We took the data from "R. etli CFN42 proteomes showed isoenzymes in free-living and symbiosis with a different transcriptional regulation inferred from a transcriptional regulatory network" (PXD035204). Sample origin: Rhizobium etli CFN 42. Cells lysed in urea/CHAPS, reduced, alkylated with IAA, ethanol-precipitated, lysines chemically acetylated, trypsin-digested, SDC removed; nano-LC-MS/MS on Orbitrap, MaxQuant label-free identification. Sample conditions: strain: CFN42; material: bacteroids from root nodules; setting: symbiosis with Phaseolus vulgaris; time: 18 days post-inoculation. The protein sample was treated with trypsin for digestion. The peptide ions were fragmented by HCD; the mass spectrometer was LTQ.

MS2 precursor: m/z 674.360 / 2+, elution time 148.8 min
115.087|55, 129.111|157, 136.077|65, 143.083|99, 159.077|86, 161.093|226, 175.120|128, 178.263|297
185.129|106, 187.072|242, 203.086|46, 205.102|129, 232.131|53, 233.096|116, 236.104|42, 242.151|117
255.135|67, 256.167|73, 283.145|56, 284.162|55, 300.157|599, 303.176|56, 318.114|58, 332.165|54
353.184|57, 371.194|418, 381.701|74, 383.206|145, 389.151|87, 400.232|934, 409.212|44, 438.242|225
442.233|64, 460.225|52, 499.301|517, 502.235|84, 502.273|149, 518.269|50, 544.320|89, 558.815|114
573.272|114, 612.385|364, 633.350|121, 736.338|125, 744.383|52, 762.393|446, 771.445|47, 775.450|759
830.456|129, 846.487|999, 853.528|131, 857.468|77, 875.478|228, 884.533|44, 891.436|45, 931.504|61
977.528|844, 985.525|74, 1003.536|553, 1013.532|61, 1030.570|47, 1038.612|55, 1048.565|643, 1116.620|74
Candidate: DALAMAYLVPQR - 99%
Modified residues: none; Chemical formula: C60H98N16O17S; Monoisotopic mass: 1346.7017 Da; Backbone bonds with an ion: 10 of 11; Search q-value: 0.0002; Taxon: Rhizobium etli; Neutral mass: 1346.705 Da
Peaks accounted for:
175.120,y_1
303.176,y_2
400.232,y_3
499.301,y_4
612.385,y_5
775.450,y_6
846.487,y_7
977.528,y_8
1048.565,y_9
187.072,b_2
300.157,b_3
371.194,b_4
502.235,b_5
573.272,b_6
736.338,b_7
383.206,y_3-NH3
353.184,b_4-H2O
159.077,a_2
185.129,int. AL
203.086,int. AM
256.167,int. ALA
136.077,Imm-Y